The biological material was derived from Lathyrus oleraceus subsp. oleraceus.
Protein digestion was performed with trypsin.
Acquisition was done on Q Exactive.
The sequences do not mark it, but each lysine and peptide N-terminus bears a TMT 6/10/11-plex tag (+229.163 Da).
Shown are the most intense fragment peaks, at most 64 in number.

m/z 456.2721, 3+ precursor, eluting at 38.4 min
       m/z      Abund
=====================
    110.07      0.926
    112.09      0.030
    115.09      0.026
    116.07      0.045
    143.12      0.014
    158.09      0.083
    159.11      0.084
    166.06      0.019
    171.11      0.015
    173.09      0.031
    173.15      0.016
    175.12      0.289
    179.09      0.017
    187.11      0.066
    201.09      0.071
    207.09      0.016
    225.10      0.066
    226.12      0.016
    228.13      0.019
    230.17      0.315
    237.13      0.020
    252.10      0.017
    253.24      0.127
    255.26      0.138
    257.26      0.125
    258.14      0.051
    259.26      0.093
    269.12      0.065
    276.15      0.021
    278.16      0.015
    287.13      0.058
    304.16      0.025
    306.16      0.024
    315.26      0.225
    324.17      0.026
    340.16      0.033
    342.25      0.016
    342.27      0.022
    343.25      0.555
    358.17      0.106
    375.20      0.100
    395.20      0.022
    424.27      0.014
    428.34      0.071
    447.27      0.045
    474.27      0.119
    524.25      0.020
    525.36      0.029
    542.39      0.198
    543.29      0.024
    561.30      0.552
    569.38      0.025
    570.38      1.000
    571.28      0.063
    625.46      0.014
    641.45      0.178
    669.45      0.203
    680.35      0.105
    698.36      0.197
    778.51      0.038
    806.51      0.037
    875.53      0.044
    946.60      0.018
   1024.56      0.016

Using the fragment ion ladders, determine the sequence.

The precursor at m/z 456.2721 with charge 3+ has a neutral mass of 1365.794 Da.

y series, read from the C-terminus, starting from water plus a proton (19.018):
y1 175.12: +156.10 = R
y2 304.16: +129.04 = E
y3 375.20: +71.04 = A
y4 474.27: +99.07 = V
y5 561.30: +87.03 = S
y6 698.36: +137.06 = H
y(n) 1024.56: +326.20 = a gap, not read here
Last y -> MH+ (whole peptide): 342.24 = L/I with the terminal +229.16

Beginning at a proton (1.007), read the b ions from the N-terminus:
b1 343.25: +342.24 = L/I with the terminal +229.16
b3 570.38: +227.13 = a mass that would fit A + R, or L/I + N, or Q + V
b4 669.45: +99.07 = V
b5 806.51: +137.06 = H

Reading, N- to C-terminus: L<gap 227.13>VHSVAER (unresolved stretches are given as masses). I and L are not distinguished.

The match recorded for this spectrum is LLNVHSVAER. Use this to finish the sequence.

227.13: LN, 227.127 by calculation
Its calculated mass is 1365.793 Da, and the precursor gives 1365.794.

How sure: very high
Matched peaks: 110.07 -> Imm-H | 112.09 -> Imm-R-NH3 | 143.12 -> int VA-CO | 158.09 -> y1-NH3 | 159.11 -> int SV-CO | 171.11 -> int VA | 173.09 -> int AE-CO | 175.12 -> y1 | 187.11 -> int SV | 201.09 -> int AE | 207.09 -> int HS-H2O | 225.10 -> int HS | 228.13 -> int LN | 230.17 -> whole tag | 237.13 -> int VH | 258.14 -> int SVA | 287.13 -> y2-NH3 | 304.16 -> y2 | 306.16 -> int VHS-H2O | 315.26 -> a1 | 324.17 -> int VHS | 343.25 -> b1 | 358.17 -> y3-NH3 | 375.20 -> y3 | 395.20 -> int HSVA | 428.34 -> a2 | 447.27 -> b6++ | 474.27 -> y4 | 542.39 -> a3 | 543.29 -> y5-H2O | 561.30 -> y5 | 570.38 -> b3 | 641.45 -> a4 | 669.45 -> b4 | 680.35 -> y6-H2O | 698.36 -> y6 | 778.51 -> a5 | 806.51 -> b5 | 875.53 -> b6-H2O | 1024.56 -> y9